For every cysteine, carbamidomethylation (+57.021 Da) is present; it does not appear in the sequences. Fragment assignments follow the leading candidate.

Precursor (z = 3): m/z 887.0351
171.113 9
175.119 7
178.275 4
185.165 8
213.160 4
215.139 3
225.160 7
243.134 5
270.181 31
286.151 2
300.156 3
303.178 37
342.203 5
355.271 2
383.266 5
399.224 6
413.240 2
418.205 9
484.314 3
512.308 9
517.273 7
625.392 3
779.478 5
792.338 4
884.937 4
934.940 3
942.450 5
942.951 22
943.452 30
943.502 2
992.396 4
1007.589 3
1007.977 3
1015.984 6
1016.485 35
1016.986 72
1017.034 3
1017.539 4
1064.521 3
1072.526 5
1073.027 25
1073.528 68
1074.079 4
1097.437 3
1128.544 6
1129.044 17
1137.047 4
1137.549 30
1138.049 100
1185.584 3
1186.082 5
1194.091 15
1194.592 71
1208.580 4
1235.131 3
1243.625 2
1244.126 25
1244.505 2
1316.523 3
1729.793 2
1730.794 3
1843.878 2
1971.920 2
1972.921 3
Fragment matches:
175.119	y1
286.151	y2-H2O
792.338	y6
992.396	y7-H2O
1097.437	y8
1244.505	y9
1316.523	b13
Likeliest peptide: EGNTANEGEEGLDVFSW[Dioxidation]TEEEER
Assignment confidence: low

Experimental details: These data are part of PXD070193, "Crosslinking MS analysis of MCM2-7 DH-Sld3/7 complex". The analysed material came from Saccharomyces cerevisiae. The sample: run type: fraction series; material: purified MCM2-7 double hexamer-Sld3/Sld7 protein complex; treatment: BS3 crosslinking; dose: 5 mM BS3; extract: tryptic peptides, size exclusion enriched crosslinked peptides; fraction: SEC fraction 8. The enzyme used for digestion was trypsin. Instrument: Orbitrap Fusion Lumos.